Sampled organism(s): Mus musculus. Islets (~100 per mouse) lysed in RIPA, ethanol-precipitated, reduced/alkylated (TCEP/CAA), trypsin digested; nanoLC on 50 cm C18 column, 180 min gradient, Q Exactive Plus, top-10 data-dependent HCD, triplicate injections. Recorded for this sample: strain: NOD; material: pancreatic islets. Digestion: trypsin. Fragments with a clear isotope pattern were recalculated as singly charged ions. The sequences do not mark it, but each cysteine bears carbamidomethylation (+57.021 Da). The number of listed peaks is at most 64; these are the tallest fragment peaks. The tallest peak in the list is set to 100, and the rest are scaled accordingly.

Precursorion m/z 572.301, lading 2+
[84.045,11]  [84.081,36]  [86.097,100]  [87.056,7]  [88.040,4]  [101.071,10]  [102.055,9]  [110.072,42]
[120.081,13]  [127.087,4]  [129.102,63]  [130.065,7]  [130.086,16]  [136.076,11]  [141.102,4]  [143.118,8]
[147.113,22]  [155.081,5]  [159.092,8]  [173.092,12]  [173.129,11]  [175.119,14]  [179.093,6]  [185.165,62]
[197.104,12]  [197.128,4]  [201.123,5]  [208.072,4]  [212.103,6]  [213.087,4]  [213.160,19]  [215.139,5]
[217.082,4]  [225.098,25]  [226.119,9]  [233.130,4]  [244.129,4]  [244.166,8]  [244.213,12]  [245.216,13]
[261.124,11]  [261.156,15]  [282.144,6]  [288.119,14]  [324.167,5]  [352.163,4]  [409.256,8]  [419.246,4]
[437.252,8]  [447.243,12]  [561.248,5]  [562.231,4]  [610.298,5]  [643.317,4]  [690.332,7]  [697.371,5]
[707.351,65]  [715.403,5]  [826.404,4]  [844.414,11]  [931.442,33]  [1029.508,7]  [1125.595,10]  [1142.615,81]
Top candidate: IVSHPYWNK [near certain]
Modifications: none
Elemental formula: C55H78N14O13
Protein match: Chymotrypsin-like elastase family member 1 (Cela1, Q91X79)
Location: 103-111
Organism: Mus musculus
Observed mass: 1142.587 Da
Peak labels: y(1)+ = 147.113, y(2)+ = 261.156, y(4)+ = 610.298, y(5)+ = 707.351, y(6)+ = 844.414, y(7)+ = 931.442, b(2)+ = 213.160, b(4)+ = 437.252, b(6)+ = 697.371, y(1)-H2O+ = 129.102, y(1)-NH3+ = 130.086, y(2)-NH3+ = 244.129, y(5)-NH3+ = 690.332, a(2)+ = 185.165, a(4)+ = 409.256, SH-CO internal = 197.104, SH internal = 225.098, PY-CO internal = 233.130, PY internal = 261.124, VSH internal = 324.167, PYWN internal = 561.248, imm. K-NH3 = 84.081, imm. L/I = 86.097, imm. N = 87.056, imm. H = 110.072, imm. Y = 136.076, imm. W = 159.092